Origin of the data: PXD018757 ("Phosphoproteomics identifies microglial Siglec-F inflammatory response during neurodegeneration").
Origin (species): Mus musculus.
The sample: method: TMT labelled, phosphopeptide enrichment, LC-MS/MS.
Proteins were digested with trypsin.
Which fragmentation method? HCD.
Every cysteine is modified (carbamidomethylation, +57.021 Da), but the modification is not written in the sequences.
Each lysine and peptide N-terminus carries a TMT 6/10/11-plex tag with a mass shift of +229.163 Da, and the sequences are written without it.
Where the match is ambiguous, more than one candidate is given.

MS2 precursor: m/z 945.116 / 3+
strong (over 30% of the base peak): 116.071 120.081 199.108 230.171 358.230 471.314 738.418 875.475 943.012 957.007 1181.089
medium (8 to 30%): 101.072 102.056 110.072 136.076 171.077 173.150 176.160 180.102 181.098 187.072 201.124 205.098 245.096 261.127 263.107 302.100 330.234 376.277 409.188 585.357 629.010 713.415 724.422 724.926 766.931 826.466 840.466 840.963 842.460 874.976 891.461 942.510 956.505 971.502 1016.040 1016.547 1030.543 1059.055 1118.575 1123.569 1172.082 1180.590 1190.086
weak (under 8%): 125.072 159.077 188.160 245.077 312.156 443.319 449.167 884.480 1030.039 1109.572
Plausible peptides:
1. QINQEEFKGFS[Phospho]YFGEDLM[Oxidation]P (0.99)
Modifications: phosphorylation on S11 and oxidation on M18
Formula: C120[13C]8H188N25[15N]2O41PS
Monoisotopic mass: 2832.3123 Da
Order not shown by the fragments: S11-L17
Peak annotations: 230.171 is intact tag; 116.071 is y1; 358.230 is b1; 120.081 is immonium F; 738.418 is b8^2; 471.314 is b2; 199.108 is y2-64; 957.007 is b12-98^2 M+1; 263.107 is y2; 713.415 is b4; 136.076 is immonium Y; 585.357 is b3; 330.234 is a1; 956.505 is b12-98^2; 971.502 is b6; 842.460 is b5; 766.931 is b9^2; 1180.590 is b16-98^2; 874.976 is b11-98^2; 102.056 is immonium E; 840.963 is b10^2 M+1; 245.096 is y2-18; 187.072 is internal-GE; 302.100 is internal-GED; 205.098 is internal-GF; 840.466 is b10^2; 1118.575 is b7; 101.072 is immonium Q; 261.127 is internal-LM[Oxidation]; 443.319 is a2; 449.167 is internal-FGED; 1030.039 is b13-98^2; 245.077 is internal-ED; 159.077 is internal-GE-28